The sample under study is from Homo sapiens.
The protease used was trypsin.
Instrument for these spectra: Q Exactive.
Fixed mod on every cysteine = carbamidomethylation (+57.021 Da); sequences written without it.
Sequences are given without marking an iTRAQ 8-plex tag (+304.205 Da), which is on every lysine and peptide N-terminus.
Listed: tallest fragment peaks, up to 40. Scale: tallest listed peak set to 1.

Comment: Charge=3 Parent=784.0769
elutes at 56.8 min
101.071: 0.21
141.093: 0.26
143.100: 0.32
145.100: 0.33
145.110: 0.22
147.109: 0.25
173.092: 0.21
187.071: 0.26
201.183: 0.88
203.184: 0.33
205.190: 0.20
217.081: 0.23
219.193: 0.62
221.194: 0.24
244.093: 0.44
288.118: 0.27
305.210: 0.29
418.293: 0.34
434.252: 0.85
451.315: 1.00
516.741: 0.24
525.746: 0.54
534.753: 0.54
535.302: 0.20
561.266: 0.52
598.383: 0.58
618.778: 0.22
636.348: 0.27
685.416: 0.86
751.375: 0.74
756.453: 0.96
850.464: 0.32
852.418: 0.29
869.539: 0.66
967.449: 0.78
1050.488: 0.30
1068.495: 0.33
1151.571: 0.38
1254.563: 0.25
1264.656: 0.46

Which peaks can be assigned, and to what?
y1 +K	451.315
y2 +F	598.383
y3 +S	685.416
y4 +A	756.453
y5 +I	869.539
b1 +E	434.252
b2 +T	535.302
b3 +T	636.348
b4 +D	751.375
b5 +T	852.418
b6 +D	967.449
b7 +T	1068.495
b9 +AD	1254.563
b7-H2O	1050.488
internal TA	173.092
internal AD	187.071
internal TD	217.081
internal DQ	244.093
internal DTA	288.118
Q immonium	101.071
cleaved tag	305.210

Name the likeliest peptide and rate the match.
ETTDTDTADQVIASFK [almost certain]

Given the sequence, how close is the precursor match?
The expected m/z is 784.0793, making the error -3.1 ppm.

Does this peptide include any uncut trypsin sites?
Count: 0.